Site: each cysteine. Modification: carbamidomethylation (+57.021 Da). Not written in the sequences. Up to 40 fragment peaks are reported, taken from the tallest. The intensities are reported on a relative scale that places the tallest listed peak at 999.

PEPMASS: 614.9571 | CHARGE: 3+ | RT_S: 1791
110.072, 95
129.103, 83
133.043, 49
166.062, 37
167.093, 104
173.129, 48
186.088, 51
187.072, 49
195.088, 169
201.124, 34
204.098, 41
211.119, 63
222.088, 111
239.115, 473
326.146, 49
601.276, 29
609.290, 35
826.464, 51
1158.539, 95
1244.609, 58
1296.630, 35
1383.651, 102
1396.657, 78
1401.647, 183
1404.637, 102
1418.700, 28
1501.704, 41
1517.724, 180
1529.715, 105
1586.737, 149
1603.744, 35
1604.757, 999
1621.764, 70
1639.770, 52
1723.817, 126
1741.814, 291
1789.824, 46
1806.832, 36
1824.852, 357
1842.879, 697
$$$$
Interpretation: THSLCPRLVCGDKDQG [probable]
Mods: only the fixed ones | Formula: C74H123N25O26S2 | Calculated monoisotopic mass: 1841.8513 Da | Precursor mass error: -1.0 ppm | Matched intensity: 56% | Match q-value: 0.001 | Observed mass: 1841.849 Da | Stretches of unproven order: P6-D12, K13-D14, Q15-G16
Annotated peaks: 204.10 y2; 1244.61 y11; 1404.64 y12; 1517.72 y13; 1604.76 y14; 1741.81 y15; 239.12 b2; 326.15 b3; 1396.66 b12; 1639.77 b14; 186.09 y2-H2O; 187.07 y2-NH3; 1586.74 y14-H2O; 1723.82 y15-H2O; 1621.76 b14-H2O; 211.12 a2; 173.13 internal-SL-CO; 201.12 internal-SL; 110.07 Imm-H; 133.04 Imm-C(cam)

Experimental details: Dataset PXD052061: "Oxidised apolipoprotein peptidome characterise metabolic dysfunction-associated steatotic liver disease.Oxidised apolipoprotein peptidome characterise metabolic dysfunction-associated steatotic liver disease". The origin of the sample is Homo sapiens. Serum from patients with biopsy-confirmed metabolic dysfunction-associated steatotic liver disease (MASLD) and matched healthy controls was profiled by untargeted low molecular weight proteomics and peptidomics. The goal was to find circulating peptides, especially oxidised apolipoprotein fragments, that distinguish MASLD from controls and relate to disease stage and metabolic features. Experimental condition: material: serum. Digestion enzyme: none used. Analysis was carried out on Q Exactive.